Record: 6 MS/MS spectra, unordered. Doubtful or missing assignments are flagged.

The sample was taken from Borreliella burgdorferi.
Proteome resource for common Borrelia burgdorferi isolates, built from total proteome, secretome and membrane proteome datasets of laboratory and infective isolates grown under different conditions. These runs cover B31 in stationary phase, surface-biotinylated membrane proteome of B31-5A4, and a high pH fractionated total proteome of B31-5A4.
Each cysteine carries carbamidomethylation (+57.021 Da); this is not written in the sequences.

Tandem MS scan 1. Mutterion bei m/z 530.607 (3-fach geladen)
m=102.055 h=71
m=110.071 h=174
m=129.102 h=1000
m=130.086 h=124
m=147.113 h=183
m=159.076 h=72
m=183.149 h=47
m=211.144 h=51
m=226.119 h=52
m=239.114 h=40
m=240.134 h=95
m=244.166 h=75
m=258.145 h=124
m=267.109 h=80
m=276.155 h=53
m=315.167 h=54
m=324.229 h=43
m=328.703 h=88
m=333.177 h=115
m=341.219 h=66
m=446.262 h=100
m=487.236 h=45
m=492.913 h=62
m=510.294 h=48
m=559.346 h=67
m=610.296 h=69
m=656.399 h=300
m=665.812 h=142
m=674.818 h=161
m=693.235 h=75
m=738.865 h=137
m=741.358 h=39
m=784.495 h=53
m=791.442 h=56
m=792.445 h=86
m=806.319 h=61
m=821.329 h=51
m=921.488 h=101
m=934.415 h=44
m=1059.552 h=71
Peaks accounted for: none made
Best match: unknown

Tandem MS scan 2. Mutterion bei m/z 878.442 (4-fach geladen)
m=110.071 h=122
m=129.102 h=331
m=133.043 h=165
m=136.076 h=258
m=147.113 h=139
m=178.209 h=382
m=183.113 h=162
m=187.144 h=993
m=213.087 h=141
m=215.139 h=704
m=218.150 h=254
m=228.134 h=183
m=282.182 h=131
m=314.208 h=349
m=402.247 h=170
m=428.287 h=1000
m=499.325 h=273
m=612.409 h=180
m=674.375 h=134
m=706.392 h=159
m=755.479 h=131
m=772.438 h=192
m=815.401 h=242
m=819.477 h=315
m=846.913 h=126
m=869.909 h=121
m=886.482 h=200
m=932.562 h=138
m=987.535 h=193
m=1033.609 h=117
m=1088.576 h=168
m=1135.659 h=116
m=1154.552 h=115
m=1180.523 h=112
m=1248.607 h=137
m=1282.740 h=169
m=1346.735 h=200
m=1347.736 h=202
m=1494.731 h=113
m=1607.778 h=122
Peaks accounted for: none made
Best match: no peptide assigned

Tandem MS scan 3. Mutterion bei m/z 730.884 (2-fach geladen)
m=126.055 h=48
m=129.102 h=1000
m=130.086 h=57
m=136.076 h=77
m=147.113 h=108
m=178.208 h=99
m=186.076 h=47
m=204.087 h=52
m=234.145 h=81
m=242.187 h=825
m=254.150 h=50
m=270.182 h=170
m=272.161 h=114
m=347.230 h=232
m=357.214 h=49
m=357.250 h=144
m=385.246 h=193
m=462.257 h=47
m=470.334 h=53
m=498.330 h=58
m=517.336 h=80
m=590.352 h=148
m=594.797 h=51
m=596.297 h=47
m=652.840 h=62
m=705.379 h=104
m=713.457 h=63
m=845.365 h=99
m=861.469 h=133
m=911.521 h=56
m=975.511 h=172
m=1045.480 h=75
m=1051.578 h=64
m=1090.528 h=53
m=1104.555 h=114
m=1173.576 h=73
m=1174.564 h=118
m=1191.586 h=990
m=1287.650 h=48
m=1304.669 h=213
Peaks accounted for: none made
Best match: no confident match

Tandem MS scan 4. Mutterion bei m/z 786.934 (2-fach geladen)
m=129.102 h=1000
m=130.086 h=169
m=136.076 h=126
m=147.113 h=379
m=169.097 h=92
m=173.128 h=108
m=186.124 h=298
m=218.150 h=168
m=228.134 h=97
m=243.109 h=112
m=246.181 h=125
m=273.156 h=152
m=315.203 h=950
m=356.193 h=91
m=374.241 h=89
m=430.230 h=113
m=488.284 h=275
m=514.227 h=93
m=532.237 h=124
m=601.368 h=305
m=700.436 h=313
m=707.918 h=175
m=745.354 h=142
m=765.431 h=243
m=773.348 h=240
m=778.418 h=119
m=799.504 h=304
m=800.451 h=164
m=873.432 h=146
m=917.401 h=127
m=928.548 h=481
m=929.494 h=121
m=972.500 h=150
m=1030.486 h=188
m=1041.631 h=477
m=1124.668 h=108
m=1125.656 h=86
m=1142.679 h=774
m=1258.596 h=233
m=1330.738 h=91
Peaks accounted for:
ion	m/z
y1-H2O	129.10
y1-NH3	130.09
y1	147.11
internal-GK	186.12
internal-LN	228.13
internal-NQ	243.11
y2	246.18
internal-SGK	273.16
internal-LNQ	356.19
y3	374.24
y4	488.28
y5	601.37
y6	700.44
y13(2+)	707.92
y7	799.50
y8	928.55
y9	1041.63
y10-H2O	1124.67
y10-NH3	1125.66
y10	1142.68
Best match: [Acetyl]-DSGKTLEVVLNQVK with an M+1 precursor (99%)
Calculated mass: 1570.8566 Da | Bonds covered: 11 of 13

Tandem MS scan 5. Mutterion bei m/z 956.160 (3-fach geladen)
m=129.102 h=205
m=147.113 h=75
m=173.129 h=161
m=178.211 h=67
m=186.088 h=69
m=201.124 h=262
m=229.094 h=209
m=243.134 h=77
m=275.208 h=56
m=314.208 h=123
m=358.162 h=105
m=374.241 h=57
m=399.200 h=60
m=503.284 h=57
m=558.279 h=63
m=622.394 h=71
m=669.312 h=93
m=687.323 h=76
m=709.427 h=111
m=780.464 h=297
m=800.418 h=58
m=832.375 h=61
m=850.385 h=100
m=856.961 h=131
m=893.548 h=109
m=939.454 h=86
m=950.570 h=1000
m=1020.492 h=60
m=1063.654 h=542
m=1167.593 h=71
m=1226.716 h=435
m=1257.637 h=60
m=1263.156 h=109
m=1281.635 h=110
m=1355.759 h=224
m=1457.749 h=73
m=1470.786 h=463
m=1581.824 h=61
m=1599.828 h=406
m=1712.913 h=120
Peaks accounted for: none made
Best match: unassigned

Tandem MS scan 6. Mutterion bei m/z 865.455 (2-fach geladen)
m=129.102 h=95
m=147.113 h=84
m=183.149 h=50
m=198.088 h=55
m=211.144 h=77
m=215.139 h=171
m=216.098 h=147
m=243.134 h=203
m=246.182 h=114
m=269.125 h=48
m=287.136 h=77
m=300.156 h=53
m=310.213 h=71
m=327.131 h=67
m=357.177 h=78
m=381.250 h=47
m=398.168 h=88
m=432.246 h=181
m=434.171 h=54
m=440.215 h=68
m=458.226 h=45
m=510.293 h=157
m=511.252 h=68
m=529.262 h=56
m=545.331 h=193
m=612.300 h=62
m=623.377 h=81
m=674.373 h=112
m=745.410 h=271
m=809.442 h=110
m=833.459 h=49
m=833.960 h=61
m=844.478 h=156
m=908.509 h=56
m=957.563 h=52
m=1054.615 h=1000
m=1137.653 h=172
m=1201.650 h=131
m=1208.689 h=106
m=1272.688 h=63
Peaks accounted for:
ion	m/z
y1-H2O	129.10
y1	147.11
internal-PL-CO	183.15
internal-NT-H2O	198.09
internal-PL	211.14
a2	215.14
internal-NT	216.10
b2	243.13
y2	246.18
internal-NTA-H2O	269.13
internal-NTA	287.14
internal-VAE	300.16
internal-PLV	310.21
b3	357.18
internal-PLVA	381.25
y4	432.25
internal-NTAM[Oxidation]	434.17
b4-H2O	440.22
b4	458.23
internal-PLVAE	510.29
b5-H2O	511.25
b5	529.26
y5	545.33
b6-CH4SO	612.30
internal-PLVAEI	623.38
y6	674.37
y7	745.41
prec-CH4SO(2+)	833.46
prec-CH4SO(2+) isotope	833.96
y8	844.48
y9	957.56
y10	1054.62
y11-CH4SO	1137.65
y11	1201.65
y12-CH4SO	1208.69
y12	1272.69
Best match: LENTAM[Oxidation]PLVAEIGEVK (99%)
Calculated mass: 1728.8968 Da | Bonds covered: 13 of 15